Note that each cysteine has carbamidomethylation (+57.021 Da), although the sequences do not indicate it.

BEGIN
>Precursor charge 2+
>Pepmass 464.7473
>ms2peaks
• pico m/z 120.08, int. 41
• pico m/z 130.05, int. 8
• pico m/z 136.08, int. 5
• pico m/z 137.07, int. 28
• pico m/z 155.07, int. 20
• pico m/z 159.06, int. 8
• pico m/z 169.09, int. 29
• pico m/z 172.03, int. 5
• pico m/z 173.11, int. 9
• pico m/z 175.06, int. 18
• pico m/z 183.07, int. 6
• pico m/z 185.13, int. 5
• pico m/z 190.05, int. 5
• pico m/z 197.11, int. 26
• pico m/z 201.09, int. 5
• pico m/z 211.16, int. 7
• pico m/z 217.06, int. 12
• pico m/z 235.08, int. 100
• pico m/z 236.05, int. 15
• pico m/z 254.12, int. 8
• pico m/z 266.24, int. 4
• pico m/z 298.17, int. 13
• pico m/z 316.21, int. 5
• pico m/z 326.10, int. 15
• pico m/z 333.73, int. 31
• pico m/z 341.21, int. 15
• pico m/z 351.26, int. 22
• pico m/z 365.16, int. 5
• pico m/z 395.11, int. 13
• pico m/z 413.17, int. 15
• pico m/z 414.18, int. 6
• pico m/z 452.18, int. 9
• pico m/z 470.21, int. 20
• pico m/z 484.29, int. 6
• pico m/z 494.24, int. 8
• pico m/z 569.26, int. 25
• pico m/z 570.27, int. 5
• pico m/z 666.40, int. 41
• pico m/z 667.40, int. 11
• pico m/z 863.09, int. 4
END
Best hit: DFPVESVK(+8.01) (confidence 99%)
Formula: C36[13C]6H65N7[15N]2O14
Calculated mass: 927.4793 Da
Precursor mass error: +0.8 ppm
Share of listed intensity explained: 55%
Bond coverage: 6 of 7
Protein: Pinin (PNN, Q9H307)
Organism: Homo sapiens
Precursor neutral mass: 927.480 Da
Order taken from the database: D1-F2
Identified fragments:
120.08: immonium F
137.07: y1-H2O
155.07: y1
235.08: a2
254.12: y2
333.73: y6++
341.21: y3
452.18: y4-H2O
470.21: y4
569.26: y5
666.40: y6
667.40: y6 13C

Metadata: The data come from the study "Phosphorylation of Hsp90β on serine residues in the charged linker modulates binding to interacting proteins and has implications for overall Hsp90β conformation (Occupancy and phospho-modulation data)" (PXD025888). The sample analysed here came from Homo sapiens. What were the spectra measured on? Orbitrap Fusion. The fragment scans are low resolution (about ±0.5 m/z).